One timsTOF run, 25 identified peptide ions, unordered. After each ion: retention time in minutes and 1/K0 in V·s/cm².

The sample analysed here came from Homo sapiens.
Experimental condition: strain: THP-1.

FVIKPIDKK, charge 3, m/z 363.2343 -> 1/K0 0.708, RT 16.4 min
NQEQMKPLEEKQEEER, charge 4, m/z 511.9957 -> 1/K0 0.804, RT 10.8 min
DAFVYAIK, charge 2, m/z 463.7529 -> 1/K0 0.807, RT 50.2 min
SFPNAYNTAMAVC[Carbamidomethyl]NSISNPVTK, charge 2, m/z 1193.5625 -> 1/K0 1.267, RT 78.1 min
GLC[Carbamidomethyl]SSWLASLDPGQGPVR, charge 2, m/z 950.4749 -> 1/K0 1.132, RT 81.2 min
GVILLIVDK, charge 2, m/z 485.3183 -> 1/K0 0.814, RT 68.7 min
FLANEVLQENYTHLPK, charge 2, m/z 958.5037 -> 1/K0 1.236, RT 67.8 min
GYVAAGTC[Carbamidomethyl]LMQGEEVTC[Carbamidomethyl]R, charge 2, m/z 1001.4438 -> 1/K0 1.143, RT 54.4 min
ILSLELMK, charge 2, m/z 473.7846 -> 1/K0 0.835, RT 66.5 min
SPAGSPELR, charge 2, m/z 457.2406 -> 1/K0 0.782, RT 10.6 min
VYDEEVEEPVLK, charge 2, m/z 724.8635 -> 1/K0 0.992, RT 45.1 min
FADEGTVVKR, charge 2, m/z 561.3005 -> 1/K0 0.909, RT 12.9 min
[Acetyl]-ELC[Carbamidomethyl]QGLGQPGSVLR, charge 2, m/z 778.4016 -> 1/K0 1.026, RT 64.5 min
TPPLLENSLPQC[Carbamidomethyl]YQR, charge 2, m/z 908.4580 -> 1/K0 1.078, RT 62.0 min
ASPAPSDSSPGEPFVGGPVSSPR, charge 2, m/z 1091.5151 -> 1/K0 1.181, RT 51.4 min
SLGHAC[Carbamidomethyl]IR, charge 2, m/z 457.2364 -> 1/K0 0.805, RT 7.4 min
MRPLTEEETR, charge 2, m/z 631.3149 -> 1/K0 0.929, RT 11.4 min
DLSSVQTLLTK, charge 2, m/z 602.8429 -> 1/K0 0.890, RT 69.6 min
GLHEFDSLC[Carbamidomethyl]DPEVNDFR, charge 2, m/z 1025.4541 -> 1/K0 1.157, RT 65.5 min
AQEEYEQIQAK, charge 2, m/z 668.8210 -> 1/K0 0.959, RT 18.0 min
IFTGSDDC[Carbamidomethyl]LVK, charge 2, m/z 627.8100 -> 1/K0 0.945, RT 41.6 min
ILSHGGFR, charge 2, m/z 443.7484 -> 1/K0 0.840, RT 10.5 min
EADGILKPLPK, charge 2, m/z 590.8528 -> 1/K0 0.955, RT 32.6 min
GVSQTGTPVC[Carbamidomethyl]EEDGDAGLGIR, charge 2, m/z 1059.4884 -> 1/K0 1.163, RT 46.8 min
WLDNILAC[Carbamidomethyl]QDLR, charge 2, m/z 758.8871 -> 1/K0 1.012, RT 77.6 min